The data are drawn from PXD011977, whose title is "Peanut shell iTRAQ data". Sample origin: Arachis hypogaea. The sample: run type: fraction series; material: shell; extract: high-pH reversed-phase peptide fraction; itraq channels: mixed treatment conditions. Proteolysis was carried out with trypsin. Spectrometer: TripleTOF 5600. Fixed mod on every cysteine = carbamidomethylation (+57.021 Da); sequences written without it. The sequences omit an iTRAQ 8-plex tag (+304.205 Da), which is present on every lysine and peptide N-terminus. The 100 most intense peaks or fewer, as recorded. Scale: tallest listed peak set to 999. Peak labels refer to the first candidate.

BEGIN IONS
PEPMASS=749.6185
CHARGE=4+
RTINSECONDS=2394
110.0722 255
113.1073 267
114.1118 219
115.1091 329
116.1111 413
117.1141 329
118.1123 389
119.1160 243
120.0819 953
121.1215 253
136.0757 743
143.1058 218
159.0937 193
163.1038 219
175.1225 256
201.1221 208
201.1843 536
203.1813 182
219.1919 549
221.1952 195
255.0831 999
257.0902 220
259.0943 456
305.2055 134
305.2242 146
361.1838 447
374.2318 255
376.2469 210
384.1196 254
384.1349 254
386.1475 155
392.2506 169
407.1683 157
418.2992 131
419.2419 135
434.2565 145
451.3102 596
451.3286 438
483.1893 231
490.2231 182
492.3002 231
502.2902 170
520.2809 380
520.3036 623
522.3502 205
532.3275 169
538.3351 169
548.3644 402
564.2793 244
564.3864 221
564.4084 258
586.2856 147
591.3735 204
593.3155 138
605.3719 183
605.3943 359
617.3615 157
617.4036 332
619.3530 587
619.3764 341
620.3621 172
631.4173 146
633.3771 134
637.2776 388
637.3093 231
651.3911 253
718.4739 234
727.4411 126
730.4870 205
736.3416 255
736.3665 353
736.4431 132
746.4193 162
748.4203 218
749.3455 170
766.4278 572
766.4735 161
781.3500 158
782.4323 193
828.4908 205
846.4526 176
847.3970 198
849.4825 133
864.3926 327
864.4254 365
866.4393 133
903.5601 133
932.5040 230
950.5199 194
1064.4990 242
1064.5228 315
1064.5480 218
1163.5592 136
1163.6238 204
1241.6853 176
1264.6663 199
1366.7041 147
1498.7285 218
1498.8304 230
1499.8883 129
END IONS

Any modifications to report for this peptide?
No.

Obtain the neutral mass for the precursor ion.
A neutral mass of 2994.445 Da follows from (m/z − 1.00728) × 4.

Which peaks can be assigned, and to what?
m/z 175.1225: y1 +R
m/z 361.1838: y3 +GE
m/z 490.2231: y4 +E
m/z 637.3093: y5 +F
m/z 736.3665: y6 +V
m/z 864.4254: y7 +Q
m/z 1064.5480: y9 +SI
m/z 1163.6238: y10 +V
m/z 1264.6663: y11 +T
m/z 392.2506: b1 +S
m/z 520.3036: b2 +Q
m/z 619.3764: b3 +V
m/z 766.4278: b4 +F
m/z 847.3970: y7-NH3
m/z 502.2902: b2-H2O
m/z 849.4825: b5-H2O
m/z 950.5199: b6-H2O
m/z 492.3002: a2
m/z 591.3735: a3
m/z 136.0757: imm Y
m/z 113.1073: tag reporter
m/z 114.1118: tag reporter
m/z 115.1091: tag reporter
m/z 116.1111: tag reporter
m/z 117.1141: tag reporter
m/z 118.1123: tag reporter
m/z 119.1160: tag reporter
m/z 121.1215: tag reporter

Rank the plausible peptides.
SQVFTTYQDQQTTVSIQVFEGER
Confidence: 99%

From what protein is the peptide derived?
Luminal-binding protein (Ahy_B03g064609, A0A444ZZY1), residues 456 to 478 (shared; other genes: 3).

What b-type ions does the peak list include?
b1, b2, b3 and b4.